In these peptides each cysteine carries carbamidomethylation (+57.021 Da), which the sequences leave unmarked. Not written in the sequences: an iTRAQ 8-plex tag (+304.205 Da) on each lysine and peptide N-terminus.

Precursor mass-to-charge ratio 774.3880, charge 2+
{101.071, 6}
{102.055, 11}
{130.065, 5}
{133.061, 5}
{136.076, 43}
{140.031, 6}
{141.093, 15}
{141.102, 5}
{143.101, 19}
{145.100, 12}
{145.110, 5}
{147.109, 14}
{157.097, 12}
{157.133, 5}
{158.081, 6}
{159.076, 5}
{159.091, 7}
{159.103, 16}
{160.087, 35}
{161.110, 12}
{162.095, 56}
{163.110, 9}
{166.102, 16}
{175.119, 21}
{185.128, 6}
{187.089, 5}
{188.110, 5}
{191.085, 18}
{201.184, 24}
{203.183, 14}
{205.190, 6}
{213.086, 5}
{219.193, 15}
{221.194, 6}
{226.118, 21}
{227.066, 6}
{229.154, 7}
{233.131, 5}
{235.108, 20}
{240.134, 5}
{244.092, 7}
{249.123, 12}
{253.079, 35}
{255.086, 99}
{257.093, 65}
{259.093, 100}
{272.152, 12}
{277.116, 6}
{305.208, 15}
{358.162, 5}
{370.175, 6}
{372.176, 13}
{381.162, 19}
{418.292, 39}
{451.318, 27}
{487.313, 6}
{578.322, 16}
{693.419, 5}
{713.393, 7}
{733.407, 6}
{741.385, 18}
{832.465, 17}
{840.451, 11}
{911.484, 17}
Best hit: LCYVALDFEN
Assignment confidence: likely
Observed mass: 1546.761 Da
Fragment assignments: 133.06 (y1), 418.29 (b1), 578.32 (b2), 741.39 (b3), 840.45 (b4), 911.48 (b5), 244.09 (y2-H2O), 713.39 (a3), 102.06 (imm. E), 136.08 (imm. Y), 305.21 (tag ion)

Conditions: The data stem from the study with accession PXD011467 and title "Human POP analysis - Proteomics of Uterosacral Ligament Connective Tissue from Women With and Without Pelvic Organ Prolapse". Species sampled: Homo sapiens. Conditions of this sample: material: uterosacral ligament connective tissue. The digesting enzyme was trypsin. The experiment used Q Exactive as its mass spectrometer.